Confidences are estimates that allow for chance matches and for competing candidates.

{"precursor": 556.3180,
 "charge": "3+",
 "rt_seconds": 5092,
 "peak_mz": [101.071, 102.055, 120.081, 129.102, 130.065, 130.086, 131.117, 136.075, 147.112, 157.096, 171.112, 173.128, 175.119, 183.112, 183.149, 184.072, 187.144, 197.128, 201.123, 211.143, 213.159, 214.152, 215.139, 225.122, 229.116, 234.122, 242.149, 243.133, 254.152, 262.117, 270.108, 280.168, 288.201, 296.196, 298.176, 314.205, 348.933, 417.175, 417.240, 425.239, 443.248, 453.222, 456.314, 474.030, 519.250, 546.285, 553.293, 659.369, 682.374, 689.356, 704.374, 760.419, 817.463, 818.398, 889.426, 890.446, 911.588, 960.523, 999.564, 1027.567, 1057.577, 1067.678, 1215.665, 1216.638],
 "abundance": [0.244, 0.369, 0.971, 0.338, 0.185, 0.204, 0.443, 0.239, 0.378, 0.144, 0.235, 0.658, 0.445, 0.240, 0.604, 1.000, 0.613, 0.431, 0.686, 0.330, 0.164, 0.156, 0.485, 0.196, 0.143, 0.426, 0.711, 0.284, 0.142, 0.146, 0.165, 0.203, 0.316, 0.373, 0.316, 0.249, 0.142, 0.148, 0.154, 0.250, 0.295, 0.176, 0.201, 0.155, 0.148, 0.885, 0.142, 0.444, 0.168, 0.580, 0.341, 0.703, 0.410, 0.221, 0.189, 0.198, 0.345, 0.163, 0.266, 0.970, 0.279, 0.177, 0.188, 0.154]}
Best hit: LQPISAPSITIEELR
Chance of being right: 99%
Modifications: none
Molecular formula: C74H127N19O24
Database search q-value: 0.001
Protein match: Protein kinase domain-containing protein (Mp_7g17560, A0AAF6C0T5)
Location: 54-68
Organism: Marchantia polymorpha
What each peak is:
imm(Q): 101.07
imm(E): 102.06
y(1): 175.12
a(2): 214.15
b(2)-17: 225.12
b(2): 242.15
y(2): 288.20
PIS internal: 298.18
y(3): 417.24
y(4): 546.29
PISAPS internal: 553.29
y(5): 659.37
y(6): 760.42
y(8): 960.52
y(9): 1057.58
y(11): 1215.67

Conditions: The sample was prepared from Marchantia polymorpha. Sample details: run type: fraction series; material: thallus with rhizoids; pooled conditions: Tak-1, Tak-2, Mpfer-1, Mpmri-1; extract: strong cation exchange fractionation; fraction: SCX fraction 6. Proteolysis: trypsin. Mass spectrometer: Q Exactive Plus. Fragmentation method: HCD.